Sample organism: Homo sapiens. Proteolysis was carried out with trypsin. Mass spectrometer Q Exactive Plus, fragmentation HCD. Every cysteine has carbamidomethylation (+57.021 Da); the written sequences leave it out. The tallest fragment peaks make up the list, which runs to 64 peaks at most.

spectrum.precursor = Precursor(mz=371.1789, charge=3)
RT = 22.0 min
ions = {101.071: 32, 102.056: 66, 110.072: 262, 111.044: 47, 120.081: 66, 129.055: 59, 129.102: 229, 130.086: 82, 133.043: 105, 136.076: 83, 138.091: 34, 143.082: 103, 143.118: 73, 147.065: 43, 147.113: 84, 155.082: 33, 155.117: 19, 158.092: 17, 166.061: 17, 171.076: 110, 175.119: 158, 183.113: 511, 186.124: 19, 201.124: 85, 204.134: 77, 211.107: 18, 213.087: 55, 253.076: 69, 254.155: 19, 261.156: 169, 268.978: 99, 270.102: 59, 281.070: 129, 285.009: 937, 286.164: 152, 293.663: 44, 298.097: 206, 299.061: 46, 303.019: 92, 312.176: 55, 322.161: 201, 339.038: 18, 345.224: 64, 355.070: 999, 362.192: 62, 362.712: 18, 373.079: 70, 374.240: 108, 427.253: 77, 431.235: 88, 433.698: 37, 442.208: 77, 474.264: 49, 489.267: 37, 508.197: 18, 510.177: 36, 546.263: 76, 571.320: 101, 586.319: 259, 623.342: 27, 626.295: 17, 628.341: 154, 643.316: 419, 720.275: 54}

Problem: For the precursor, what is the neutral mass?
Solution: The calculation (m/z − 1.00728) × 3 returns 1110.515 Da.

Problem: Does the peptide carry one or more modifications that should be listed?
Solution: Modifications to report: none.

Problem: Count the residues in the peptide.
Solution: 10 residues.

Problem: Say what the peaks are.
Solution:
m/z 102.06: a1
m/z 110.07: imm H
m/z 129.10: y1-18
m/z 130.09: y1-17
m/z 133.04: imm C(cam)
m/z 147.11: y1
m/z 186.12: y2-18
m/z 201.12: a2
m/z 204.13: y2
m/z 211.11: b2-18
m/z 261.16: y3
m/z 293.66: y6(2+)
m/z 362.19: y7(2+)
m/z 374.24: y4
m/z 433.70: y8-17(2+)
m/z 442.21: y8(2+)
m/z 489.27: y5
m/z 508.20: b4-18
m/z 510.18: int CHPD
m/z 586.32: y6
m/z 720.28: b6-18

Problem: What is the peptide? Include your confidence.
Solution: EVCHPDIGGK (0.99)

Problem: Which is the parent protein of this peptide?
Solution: Anoctamin-6 (ANO6, Q4KMQ2), residues 335 to 344.

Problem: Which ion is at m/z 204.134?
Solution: The peak at m/z 204.134 is the ion y2, which here means the last 2 residues (GK), charge 1+.